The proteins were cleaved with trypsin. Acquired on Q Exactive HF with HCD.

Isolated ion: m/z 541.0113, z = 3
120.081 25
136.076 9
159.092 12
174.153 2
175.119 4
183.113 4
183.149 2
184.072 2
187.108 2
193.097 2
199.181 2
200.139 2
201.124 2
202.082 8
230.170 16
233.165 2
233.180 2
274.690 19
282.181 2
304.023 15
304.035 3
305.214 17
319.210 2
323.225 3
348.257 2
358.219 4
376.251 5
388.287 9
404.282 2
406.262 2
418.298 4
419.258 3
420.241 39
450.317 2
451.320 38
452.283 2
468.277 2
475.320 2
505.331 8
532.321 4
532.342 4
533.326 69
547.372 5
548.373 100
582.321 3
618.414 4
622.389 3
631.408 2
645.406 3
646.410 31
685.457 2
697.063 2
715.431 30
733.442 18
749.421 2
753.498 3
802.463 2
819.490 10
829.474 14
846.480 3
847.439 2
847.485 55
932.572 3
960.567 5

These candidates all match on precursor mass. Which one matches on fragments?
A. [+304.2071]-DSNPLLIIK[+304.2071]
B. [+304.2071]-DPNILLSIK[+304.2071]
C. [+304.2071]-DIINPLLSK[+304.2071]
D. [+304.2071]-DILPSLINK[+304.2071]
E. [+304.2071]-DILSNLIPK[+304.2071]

[+304.2071]-DILSNLIPK[+304.2071], candidate E.

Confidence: very high
Marked peaks: y2 at 548.37 | b2 at 533.33 | b5 at 847.49 | b1 at 420.24 | y1 at 451.32 | b3 at 646.41 | b4-H2O at 715.43 | y2²⁺ at 274.69 | b4 at 733.44 | tag ion at 305.21 | b5-H2O at 829.47 | a5 at 819.49 | a2 at 505.33 | int. SN at 202.08 | b6 at 960.57 | a3 at 618.41 | int. LS-H2O at 183.11 | a6 at 932.57 | int. SN-H2O at 184.07 | int. LS at 201.12